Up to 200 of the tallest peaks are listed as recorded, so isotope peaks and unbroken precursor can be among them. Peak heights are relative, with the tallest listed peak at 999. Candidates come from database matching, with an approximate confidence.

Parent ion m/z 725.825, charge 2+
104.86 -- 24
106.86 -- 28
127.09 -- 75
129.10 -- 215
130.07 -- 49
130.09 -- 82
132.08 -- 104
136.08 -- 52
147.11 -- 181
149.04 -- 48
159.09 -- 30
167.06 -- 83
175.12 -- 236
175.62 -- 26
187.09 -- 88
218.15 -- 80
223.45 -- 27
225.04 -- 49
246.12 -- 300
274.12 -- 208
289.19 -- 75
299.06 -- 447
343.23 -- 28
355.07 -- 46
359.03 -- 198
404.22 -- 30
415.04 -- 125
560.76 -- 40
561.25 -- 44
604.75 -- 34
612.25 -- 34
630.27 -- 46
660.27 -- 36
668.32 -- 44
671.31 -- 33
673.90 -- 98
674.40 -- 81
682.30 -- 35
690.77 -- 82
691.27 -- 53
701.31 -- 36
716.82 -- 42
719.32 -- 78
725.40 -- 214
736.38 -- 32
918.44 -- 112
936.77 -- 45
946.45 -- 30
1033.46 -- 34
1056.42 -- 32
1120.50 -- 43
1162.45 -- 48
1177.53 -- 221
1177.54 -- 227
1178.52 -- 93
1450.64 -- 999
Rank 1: SWGSDAKDEADAAK
Confidence: high
Not ruled out: SWGSDAKDDAEAAK (very low)
PTMs: none
Formula: C60H91N17O25
Monoisotopic mass: 1449.6372 Da
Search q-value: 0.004
Observed mass: 1449.635 Da
Order not fixed by the main ion series: A6-K7, D8-A10
Fragment annotation under the best match: y1-H2O (129.10), y1-NH3 (130.09), y1 (147.11), imm(W) (159.09), y2 (218.15), a2 (246.12), b2 (274.12), y3 (289.19), y4 (404.22), y11^2 (560.76), y13^2 (682.30), y7-H2O (701.31), precursor-H2O^2 (716.82), y7 (719.32), y9 (918.44), y10 (1033.46), y11 (1120.50), b11 (1162.45), y12 (1177.53), precursor (1450.64)

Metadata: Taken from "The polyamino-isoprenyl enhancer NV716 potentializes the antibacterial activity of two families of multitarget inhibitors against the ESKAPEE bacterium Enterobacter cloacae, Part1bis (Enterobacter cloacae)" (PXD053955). Source organism: Enterobacter cloacae. Recorded for this sample: strain: ATCC 23355; material: cell lysate; extract: streptavidin enrichment of click-labelled proteins. For digestion, trypsin was used. What were the spectra measured on? Q Exactive Plus. Note that fragments of known charge are reported as if singly charged.